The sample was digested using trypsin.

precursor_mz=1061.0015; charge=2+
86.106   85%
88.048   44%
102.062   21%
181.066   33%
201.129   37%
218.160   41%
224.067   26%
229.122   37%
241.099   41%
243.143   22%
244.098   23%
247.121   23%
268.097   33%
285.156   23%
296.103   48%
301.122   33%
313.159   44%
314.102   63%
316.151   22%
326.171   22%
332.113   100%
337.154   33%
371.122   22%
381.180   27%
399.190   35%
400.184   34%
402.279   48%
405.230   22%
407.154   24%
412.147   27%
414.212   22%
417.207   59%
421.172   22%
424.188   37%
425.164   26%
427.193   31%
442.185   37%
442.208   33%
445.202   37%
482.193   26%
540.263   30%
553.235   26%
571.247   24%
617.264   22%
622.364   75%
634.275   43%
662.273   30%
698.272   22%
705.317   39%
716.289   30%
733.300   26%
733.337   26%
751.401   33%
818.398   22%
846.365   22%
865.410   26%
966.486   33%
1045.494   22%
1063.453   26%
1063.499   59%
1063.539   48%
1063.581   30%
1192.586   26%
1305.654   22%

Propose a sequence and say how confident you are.
#1 ESDLLNGSLEPTNEGYALAK (99%)

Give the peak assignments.
402.279 y4
622.364 y6
751.401 y7
865.410 y8
966.486 y9
1063.539 y10
1192.586 y11
1305.654 y12
332.113 b3
445.202 b4
201.129 y2-NH3
1045.494 y10-H2O
314.102 b3-H2O
427.193 b4-H2O
540.263 b5-H2O
285.156 int LNG
316.151 int SDL
421.172 int EGYA
662.273 int PTNEGY